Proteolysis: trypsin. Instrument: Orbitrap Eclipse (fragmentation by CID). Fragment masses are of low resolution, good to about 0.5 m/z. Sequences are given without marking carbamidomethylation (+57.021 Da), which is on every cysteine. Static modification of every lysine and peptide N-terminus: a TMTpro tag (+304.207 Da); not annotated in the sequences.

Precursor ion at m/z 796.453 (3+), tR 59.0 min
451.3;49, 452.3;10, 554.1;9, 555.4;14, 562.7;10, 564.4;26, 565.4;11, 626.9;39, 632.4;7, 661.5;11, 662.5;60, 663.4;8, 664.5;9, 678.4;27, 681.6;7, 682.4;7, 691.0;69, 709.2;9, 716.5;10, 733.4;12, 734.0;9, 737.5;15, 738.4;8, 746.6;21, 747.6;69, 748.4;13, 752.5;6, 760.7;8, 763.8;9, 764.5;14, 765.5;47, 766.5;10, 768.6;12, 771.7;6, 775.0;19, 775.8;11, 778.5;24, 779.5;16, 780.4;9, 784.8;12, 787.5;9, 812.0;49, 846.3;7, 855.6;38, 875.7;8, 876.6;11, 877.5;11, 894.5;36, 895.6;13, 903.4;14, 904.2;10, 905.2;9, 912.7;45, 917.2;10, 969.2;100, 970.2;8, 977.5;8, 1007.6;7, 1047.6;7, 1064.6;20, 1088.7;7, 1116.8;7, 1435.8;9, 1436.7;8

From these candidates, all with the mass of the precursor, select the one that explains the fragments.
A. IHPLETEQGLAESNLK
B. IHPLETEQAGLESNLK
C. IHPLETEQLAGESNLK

(B)
Series b and y, matched ions: 15 for A, 19 for B and 16 for C.

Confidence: near certain
Identified fragments: 451.3: y1 | 452.3: y1 isotope | 555.4: b2 | 564.4: y2 | 565.4: y2 isotope | 626.9: b8++ | 632.4: y9++ | 662.5: b9++ | 678.4: y3 | 691.0: b10++ | 737.5: a4 | 747.6: y11++ or b11++ | 765.5: y4 or b4 | 812.0: y12++ or b12++ | 855.6: b13++ | 876.6: b5-H2O or y5-H2O | 877.5: y5-NH3 or b5-NH3 | 894.5: y5 or b5 | 912.7: b14++ | 917.2: y14++ | 969.2: b15++ | 977.5: b6-H2O | 1007.6: y6 | 1047.6: y7-NH3 | 1064.6: y7